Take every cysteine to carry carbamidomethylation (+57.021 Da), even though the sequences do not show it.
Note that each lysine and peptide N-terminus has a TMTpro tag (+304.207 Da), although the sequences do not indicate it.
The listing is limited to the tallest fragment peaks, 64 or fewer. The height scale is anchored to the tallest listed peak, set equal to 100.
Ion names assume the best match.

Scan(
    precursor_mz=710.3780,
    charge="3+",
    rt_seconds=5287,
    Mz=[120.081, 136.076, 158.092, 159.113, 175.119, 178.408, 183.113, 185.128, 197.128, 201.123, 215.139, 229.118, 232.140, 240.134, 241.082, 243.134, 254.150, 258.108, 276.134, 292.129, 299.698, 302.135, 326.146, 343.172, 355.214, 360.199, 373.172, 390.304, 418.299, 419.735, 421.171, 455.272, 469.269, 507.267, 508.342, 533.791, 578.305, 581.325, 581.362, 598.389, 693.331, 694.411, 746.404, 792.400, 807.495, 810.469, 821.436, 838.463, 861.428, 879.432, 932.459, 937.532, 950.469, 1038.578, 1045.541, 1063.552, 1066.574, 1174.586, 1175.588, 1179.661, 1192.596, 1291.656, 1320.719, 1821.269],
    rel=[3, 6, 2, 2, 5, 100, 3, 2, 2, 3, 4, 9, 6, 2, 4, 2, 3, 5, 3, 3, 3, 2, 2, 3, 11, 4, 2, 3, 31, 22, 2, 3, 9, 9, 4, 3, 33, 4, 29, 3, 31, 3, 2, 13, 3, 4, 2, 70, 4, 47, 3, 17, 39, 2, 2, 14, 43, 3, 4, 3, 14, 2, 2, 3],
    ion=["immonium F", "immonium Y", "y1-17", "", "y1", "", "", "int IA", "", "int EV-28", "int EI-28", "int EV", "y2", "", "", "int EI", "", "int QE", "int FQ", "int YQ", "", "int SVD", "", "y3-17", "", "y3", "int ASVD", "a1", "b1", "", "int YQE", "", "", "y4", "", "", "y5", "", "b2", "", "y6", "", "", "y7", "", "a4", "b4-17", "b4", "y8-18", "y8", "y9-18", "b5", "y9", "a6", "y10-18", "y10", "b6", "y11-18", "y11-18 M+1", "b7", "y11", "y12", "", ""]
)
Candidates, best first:
#1 LYQEVEIASVDAFQGR	confident
PTMs: only the fixed ones | Calculated mass: 2128.1125 Da | Share of listed intensity explained: 72% | Backbone bonds with an ion: 14 of 15 | Organism: Homo sapiens

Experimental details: Organism: Homo sapiens. Experimental condition: strain: HCT116; material: cell lysate; extract: soluble fraction after 48-58 °C heat gradient; multiplexed treatments: water control, O-acetyl-ADP-ribose, ADP-ribose, nicotinamide, NAD, AMP (1 mM each). Digestion enzyme: trypsin. Data were collected with HCD fragmentation on Orbitrap Fusion Lumos.